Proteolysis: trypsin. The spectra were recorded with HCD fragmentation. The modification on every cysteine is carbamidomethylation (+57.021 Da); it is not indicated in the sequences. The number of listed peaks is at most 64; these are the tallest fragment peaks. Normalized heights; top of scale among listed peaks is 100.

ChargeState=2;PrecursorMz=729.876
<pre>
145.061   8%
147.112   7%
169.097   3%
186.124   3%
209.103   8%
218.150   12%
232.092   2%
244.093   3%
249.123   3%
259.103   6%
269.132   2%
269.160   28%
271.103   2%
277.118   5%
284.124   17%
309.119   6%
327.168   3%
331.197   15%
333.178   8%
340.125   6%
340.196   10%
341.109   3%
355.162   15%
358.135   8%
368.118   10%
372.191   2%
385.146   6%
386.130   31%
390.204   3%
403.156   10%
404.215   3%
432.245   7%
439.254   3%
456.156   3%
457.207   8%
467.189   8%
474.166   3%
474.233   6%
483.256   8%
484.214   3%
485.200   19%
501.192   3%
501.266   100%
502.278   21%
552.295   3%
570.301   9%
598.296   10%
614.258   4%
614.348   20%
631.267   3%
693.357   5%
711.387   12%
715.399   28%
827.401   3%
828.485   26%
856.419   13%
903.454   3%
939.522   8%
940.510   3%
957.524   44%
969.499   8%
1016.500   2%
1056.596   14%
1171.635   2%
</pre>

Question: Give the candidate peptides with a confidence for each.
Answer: SGSGNVELTLPADAK, 99%

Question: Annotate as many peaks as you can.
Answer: {"y1": 147.112, "y2": 218.150, "y3": 333.178, "y4": 404.215, "y5": 501.266, "y6": 614.348, "y7": 715.399, "y8": 828.485, "y9": 957.524, "y10": 1056.596, "b2": 145.061, "b3": 232.092, "b5": 403.156, "b7": 631.267, "y5-H2O": 483.256, "y9-H2O": 939.522, "b4-H2O": 271.103, "b5-H2O": 385.146, "b5-NH3": 386.130, "b6-H2O": 484.214, "b6-NH3": 485.200, "int PA": 169.097, "int SGN": 259.103, "int PAD": 284.124, "int PADA": 355.162}

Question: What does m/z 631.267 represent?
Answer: The peak at m/z 631.267 is b7: the first 7 residues (SGSGNVE), charge 1+.

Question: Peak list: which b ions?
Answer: b2, b3, b5 and b7.